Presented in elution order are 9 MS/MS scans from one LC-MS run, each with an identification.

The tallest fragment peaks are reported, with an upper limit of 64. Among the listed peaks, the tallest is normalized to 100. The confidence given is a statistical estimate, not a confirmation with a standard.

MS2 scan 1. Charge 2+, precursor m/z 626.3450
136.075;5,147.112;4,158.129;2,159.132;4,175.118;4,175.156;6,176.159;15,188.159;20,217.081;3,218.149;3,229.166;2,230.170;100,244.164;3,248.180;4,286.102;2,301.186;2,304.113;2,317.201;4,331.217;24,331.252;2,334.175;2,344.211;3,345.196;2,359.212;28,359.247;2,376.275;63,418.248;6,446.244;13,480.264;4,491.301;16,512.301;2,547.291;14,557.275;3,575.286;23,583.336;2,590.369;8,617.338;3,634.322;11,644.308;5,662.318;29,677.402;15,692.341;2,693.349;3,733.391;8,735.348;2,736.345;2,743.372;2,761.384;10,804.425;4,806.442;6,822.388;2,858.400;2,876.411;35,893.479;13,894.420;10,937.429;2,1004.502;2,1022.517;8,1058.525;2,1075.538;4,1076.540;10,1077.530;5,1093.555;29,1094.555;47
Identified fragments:
376.28  y1 +K[+229.1629]
491.30  y2 +D
590.37  y3 +V
677.40  y4 +S
806.44  y5 +E
893.48  y6 +S
359.21  b1 +[+229.1629]-E
446.24  b2 +S
575.29  b3 +E
662.32  b4 +S
761.38  b5 +V
876.41  b6 +D
359.25  y1-NH3
557.28  b3-H2O
644.31  b4-H2O
743.37  b5-H2O
858.40  b6-H2O
331.22  a1
418.25  a2
547.29  a3
634.32  a4
733.39  a5
617.34  precursor-H2O++
217.08  int SE
286.10  int SES-H2O
304.11  int SES
230.17  whole tag
Match: [+229.1629]-ESESVDK[+229.1629]
Probability correct: 99%

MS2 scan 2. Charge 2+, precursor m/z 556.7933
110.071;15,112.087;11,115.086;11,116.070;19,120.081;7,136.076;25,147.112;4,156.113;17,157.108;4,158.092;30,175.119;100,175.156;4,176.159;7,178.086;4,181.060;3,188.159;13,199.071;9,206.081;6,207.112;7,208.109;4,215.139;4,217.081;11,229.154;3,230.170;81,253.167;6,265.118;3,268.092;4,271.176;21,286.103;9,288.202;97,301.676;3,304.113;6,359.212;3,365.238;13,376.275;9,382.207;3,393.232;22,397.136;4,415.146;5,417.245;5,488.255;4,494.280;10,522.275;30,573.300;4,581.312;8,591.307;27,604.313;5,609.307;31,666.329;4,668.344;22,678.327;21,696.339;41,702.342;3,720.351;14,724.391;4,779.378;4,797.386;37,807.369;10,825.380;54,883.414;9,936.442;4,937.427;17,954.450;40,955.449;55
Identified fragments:
175.12  y1 +R
288.20  y2 +I
417.25  y3 +E
591.31  y5 +SS
720.35  y6 +E
393.23  b1 +[+229.1629]-Y
522.28  b2 +E
609.31  b3 +S
696.34  b4 +S
825.38  b5 +E
157.11  y1-H2O
158.09  y1-NH3
271.18  y2-NH3
573.30  y5-H2O
702.34  y6-H2O
678.33  b4-H2O
807.37  b5-H2O
365.24  a1
494.28  a2
581.31  a3
668.34  a4
797.39  a5
199.07  int ES-H2O
217.08  int ES
286.10  int ESS-H2O
304.11  int ESS
112.09  Imm-R-NH3
136.08  Imm-Y
230.17  whole tag
Match: [+229.1629]-YESSEIR
Probability correct: 99%

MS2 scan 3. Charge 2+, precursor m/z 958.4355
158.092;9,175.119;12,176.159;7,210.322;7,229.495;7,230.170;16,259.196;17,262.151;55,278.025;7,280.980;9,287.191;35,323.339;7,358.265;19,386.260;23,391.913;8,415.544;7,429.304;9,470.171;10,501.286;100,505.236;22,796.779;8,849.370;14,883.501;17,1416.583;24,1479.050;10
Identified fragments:
175.12  y1 +R
262.15  y2 +S
505.24  y4 +QD
849.37  y8
287.19  b1 +[+229.1629]-G
386.26  b2 +V
501.29  b3 +D
158.09  y1-NH3
259.20  a1
358.27  a2
470.17  int PPC[+57.0215]D
230.17  whole tag
Match: [+229.1629]-GVDPPPC[+57.0215]DAGTDQDSR
Probability correct: 90%

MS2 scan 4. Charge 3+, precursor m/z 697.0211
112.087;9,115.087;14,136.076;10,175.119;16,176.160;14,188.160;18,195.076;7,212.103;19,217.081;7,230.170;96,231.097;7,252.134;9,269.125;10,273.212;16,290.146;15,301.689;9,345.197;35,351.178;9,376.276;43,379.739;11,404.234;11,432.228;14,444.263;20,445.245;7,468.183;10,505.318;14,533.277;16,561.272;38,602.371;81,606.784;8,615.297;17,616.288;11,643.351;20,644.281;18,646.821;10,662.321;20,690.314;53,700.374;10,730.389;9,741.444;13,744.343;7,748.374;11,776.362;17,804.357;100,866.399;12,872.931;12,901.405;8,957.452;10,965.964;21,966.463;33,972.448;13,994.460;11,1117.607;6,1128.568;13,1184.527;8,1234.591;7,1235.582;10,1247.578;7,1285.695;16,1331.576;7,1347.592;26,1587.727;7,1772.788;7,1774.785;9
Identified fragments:
376.28  y1 +K[+229.1629]
505.32  y2 +E
602.37  y3 +P
301.69  y3++
379.74  y4++ +R
444.26  y5++ +E
1117.61  y7 +TE
1285.70  y9 +PA
643.35  y9++
700.37  y10++ +N
872.93  y13++ +SEE
345.20  b1 +[+229.1629]-D
432.23  b2 +S
561.27  b3 +E
690.31  b4 +E
804.36  b5 +N
901.41  b6 +P
972.45  b7 +A
1331.58  b10 +TEE
744.34  b11++ +R
741.44  y4-NH3
1184.53  b9-H2O
404.23  a2
533.28  a3
662.32  a4
776.36  a5
212.10  int NP
217.08  int SE
231.10  int TE
112.09  Imm-R-NH3
230.17  whole tag
Match: [+229.1629]-DSEENPATEERPEK[+229.1629]
Probability correct: 99%

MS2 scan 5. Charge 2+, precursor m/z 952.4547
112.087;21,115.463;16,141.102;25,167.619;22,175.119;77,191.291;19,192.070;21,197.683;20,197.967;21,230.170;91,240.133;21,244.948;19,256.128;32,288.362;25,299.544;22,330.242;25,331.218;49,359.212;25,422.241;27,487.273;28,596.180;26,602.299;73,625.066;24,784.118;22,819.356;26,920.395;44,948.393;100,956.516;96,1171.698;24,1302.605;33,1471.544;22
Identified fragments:
175.12  y1 +R
956.52  y10
1302.61  y13 +C[+57.0215]GE
359.21  b1 +[+229.1629]-E
487.27  b2 +Q
602.30  b3 +D
819.36  b5 +C[+57.0215]G
948.39  b6 +E
331.22  a1
920.40  a6
240.13  int PAA
256.13  int PAS
112.09  Imm-R-NH3
230.17  whole tag
Match: [+229.1629]-EQDC[+57.0215]GEPASPAASISR
Probability correct: 90%

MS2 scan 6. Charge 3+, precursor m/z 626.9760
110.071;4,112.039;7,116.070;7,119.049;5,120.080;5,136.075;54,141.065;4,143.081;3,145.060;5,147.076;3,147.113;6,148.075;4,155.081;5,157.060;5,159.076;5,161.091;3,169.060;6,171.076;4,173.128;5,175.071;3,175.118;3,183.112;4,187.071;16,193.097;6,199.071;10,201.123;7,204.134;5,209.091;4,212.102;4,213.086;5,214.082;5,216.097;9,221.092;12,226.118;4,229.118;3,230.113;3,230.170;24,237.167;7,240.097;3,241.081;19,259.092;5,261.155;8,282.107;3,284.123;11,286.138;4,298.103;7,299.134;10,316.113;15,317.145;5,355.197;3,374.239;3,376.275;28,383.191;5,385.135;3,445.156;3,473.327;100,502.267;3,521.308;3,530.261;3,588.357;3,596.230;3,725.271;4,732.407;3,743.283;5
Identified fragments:
376.28  y1 +K[+229.1629]
473.33  y2 +P
237.17  y2++
588.36  y3 +D
732.41  y5 +GS
259.09  b2 +[+42.0106]-SE
316.11  b3 +G
445.16  b4 +E
241.08  b2-H2O
298.10  b3-H2O
743.28  b7-H2O
299.13  int SQT-H2O
317.15  int SQT
230.17  whole tag
Match: [+42.0106]-SEGESQTVLSSGSDPK[+229.1629]
Probability correct: 90%

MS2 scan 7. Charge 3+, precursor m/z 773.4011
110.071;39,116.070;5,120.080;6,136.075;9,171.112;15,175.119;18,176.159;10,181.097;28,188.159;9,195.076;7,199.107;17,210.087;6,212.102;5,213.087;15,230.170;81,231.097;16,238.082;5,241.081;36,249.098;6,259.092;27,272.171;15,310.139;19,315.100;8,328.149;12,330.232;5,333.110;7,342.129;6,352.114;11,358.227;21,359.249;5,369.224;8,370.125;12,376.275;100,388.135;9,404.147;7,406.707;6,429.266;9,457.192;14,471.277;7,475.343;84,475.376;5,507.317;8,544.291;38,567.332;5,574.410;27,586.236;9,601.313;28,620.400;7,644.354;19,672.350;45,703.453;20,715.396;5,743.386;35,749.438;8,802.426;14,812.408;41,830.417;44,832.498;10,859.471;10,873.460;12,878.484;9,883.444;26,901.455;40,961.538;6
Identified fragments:
376.28  y1 +K[+229.1629]
475.34  y2 +V
574.41  y3 +V
703.45  y4 +E
832.50  y5 +E
961.54  y6 +E
358.23  b1 +[+229.1629]-Q
429.27  b2 +A
544.29  b3 +D
601.31  b4 +G
672.35  b5 +A
743.39  b6 +A
830.42  b7 +S
901.46  b8 +A
359.25  y1-NH3
812.41  b7-H2O
883.44  b8-H2O
330.23  a1
644.35  a5
715.40  a6
802.43  a7
873.46  a8
171.11  int PT-CO
181.10  int PT-H2O
199.11  int PT
213.09  int TE-H2O
231.10  int TE
241.08  int EE-H2O
259.09  int EE
310.14  int PTE-H2O
328.15  int PTE
370.13  int EEE-H2O
388.14  int EEE
457.19  int PTEE
586.24  int PTEEE
230.17  whole tag
Match: [+229.1629]-QADGAASAPTEEEEEVVK[+229.1629]
Probability correct: 99%

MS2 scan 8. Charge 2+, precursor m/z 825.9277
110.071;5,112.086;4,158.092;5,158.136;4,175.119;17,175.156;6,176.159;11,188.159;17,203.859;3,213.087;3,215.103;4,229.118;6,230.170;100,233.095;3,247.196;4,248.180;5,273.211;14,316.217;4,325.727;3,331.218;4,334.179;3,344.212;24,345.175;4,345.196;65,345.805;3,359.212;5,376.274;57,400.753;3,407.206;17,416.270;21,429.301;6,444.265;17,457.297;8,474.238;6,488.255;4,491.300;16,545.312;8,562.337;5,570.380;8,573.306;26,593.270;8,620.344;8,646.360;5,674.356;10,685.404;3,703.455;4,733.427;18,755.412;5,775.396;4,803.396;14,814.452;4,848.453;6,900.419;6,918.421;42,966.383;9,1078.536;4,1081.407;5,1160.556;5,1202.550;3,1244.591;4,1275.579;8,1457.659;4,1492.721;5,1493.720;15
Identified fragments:
376.27  y1 +K[+229.1629]
491.30  y2 +D
620.34  y3 +E
733.43  y4 +L
848.45  y5 +D
1078.54  y7 +TE
345.20  b1 +[+229.1629]-D
444.27  b2 +V
573.31  b3 +E
674.36  b4 +T
803.40  b5 +E
918.42  b6 +D
1160.56  b8 +LE
1275.58  b9 +D
900.42  b6-H2O
416.27  a2
545.31  a3
646.36  a4
775.40  a5
229.12  int VE
230.17  whole tag
Match: [+229.1629]-DVETEDLEDK[+229.1629]
Probability correct: 99%

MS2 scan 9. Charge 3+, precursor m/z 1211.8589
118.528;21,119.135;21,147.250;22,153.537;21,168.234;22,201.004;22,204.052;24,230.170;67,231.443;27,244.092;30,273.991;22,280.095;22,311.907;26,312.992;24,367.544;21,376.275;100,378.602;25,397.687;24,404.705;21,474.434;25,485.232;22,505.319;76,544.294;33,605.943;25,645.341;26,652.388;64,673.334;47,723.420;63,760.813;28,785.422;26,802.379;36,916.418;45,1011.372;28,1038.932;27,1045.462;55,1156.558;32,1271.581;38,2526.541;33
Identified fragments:
376.28  y1 +K[+229.1629]
505.32  y2 +E
652.39  y3 +F
723.42  y4 +A
1156.56  y8
1271.58  y9 +D
544.29  b3 +[+229.1629]-EGQ
673.33  b4 +E
802.38  b5 +E
916.42  b6 +N
1045.46  b7 +E
645.34  a4
244.09  int EN
485.23  int NQEL
230.17  whole tag
Match: [+229.1629]-EGQEENETC[+57.0215]SGGNENQELQDGC[+57.0215]SEAFEK[+229.1629]
Probability correct: 90%

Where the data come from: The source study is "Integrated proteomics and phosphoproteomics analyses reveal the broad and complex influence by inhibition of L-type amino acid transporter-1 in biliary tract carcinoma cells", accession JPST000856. Derived from Homo sapiens. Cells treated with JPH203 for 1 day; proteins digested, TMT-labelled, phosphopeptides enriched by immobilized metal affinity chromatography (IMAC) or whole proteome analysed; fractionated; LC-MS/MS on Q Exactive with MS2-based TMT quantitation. Sample details: strain: KKU-100; material: biliary tract cancer cells; extract: whole proteome. Protein digestion was performed with trypsin. Instrument = Q Exactive.